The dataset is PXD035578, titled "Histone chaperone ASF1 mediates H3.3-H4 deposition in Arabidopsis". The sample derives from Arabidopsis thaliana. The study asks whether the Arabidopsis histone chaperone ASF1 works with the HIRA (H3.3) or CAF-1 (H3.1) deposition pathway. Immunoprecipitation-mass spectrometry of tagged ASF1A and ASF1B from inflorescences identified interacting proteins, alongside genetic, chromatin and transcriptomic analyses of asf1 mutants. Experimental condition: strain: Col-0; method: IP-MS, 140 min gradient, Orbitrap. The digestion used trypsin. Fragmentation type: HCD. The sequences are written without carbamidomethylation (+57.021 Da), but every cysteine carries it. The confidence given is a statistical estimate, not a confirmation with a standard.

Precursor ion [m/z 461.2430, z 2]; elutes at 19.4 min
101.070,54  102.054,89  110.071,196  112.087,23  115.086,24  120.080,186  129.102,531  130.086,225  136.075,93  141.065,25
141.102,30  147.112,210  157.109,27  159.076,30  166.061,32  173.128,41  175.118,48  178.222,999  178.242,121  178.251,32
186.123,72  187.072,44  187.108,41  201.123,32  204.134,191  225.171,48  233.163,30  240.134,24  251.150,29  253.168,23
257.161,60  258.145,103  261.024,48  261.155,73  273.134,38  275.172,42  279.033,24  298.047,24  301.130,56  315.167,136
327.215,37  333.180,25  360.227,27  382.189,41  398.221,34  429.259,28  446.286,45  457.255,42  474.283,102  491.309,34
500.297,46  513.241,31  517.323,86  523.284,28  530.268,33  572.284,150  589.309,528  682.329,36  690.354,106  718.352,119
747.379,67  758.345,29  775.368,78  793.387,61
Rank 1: RLGFDEGK
How sure: firm
Molecular formula: C40H64N12O13
Monoisotopic mass: 920.4716 Da
Explained intensity: 51%
Bonds covered: 5 of 7
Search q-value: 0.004
Neutral mass: 920.471 Da
Peptide ends: one end was not made by the enzyme
Residues whose order the peaks leave open: R1-G3
Ion assignments:
129.102	y1-H2O
589.309	b5
130.086	y1-NH3
147.112	y1
204.134	y2
120.080	immonium F
572.284	b5-NH3
315.167	y3-H2O
718.352	b6
690.354	a6
474.283	b4
102.054	immonium E
775.368	b7
186.123	y2-H2O
747.379	y7-H2O
446.286	a4
457.255	b4-NH3
187.108	y2-NH3
327.215	b3
758.345	b7-NH3
333.180	y3
112.087	immonium R-NH3
253.168	b2-NH3